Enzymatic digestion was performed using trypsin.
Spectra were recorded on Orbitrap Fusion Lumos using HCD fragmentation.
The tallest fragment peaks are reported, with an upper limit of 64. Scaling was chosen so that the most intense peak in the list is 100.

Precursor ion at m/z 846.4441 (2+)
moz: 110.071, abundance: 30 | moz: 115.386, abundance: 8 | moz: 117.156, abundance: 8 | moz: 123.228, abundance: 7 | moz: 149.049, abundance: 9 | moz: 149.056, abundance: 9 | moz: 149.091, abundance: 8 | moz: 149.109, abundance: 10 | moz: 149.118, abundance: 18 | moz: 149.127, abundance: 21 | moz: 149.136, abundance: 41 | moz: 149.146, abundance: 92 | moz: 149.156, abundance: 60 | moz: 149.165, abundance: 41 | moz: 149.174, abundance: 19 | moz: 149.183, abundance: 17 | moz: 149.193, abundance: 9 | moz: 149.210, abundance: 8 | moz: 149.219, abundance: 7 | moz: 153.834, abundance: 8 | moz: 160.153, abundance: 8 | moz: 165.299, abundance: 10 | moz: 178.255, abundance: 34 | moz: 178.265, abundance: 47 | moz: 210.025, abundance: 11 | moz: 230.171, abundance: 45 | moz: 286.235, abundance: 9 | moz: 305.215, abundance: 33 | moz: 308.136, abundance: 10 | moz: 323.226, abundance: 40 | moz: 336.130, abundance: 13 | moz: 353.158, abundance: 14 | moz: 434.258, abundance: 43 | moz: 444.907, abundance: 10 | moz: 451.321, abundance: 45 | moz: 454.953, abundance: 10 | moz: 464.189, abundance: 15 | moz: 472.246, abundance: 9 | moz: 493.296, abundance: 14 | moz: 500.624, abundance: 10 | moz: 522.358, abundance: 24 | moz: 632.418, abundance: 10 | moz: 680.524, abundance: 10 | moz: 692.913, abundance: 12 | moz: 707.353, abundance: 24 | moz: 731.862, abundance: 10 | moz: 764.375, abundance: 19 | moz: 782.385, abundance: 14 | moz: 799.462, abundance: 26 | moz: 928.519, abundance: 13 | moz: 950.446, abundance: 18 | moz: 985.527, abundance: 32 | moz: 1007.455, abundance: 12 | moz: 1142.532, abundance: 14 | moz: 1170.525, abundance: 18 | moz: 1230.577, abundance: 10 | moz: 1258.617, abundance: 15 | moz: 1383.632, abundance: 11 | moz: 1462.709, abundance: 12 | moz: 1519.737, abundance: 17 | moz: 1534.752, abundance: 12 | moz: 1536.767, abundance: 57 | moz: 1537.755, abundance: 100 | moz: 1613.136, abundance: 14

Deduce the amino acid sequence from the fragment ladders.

The neutral mass calculated from the precursor m/z 846.4441 and charge 2+ is 1690.874 Da.

The y series goes from the C-terminus, and its starting value is water plus a proton (19.018):
y1 451.321: +432.303 = K(+304.21)
y2 522.358: +71.037 = A
y 799.462: +277.104 = tentatively N + Y, order unknown
y 985.527: +186.065 = tentatively W, or A + D, or E + G, order unknown
y 1258.617: +273.090 = an unassigned stretch
Step from the last y ion to MH+: 433.26 = E with the terminal +304.21

b-ion series, N-terminus onward, starting at 1.007 (a proton):
b1 434.258: +433.251 = E with the terminal +304.21
b 707.353: +273.095 = tentatively C(+57.02) + L/I, or S + W, order unknown
b 764.375: +57.022 = G
b 950.446: +186.071 = tentatively W, or A + D, or E + G, order unknown
b 1007.455: +57.009 = G
b 1170.525: +163.070 = Y
Whole peptide (MH+, less water) minus the last b ion: 503.35 = tentatively A + K(+304.21), order unknown

b 764.375 plus y 799.462 differs from the neutral mass plus two protons by 129.05 = a mass that would fit E
b 950.446 plus y 799.462 differs from the neutral mass plus two protons by 57.02 = G

What the steps support is [TMTpro]-E[gap 273.095]G[gap 129.05]GGYAK[TMTpro]; they leave the rest open.

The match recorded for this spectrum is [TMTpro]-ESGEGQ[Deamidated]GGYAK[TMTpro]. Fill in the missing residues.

SGE weighs 273.096, for the gap of 273.095.
Q[Deamidated] weighs 129.043, for the gap of 129.05.
Whole peptide: calculated 1690.866 Da, measured 1690.874.

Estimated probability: 0.99
Ions assigned: 305.215 is tag ion, 434.258 is b(1), 451.321 is y(1), 493.296 is a(2), 522.358 is y(2), 707.353 is b(4), 764.375 is b(5), 799.462 is y(5), 950.446 is b(7), 985.527 is y(7), 1007.455 is b(8), 1142.532 is a(9), 1170.525 is b(9), 1258.617 is y(10)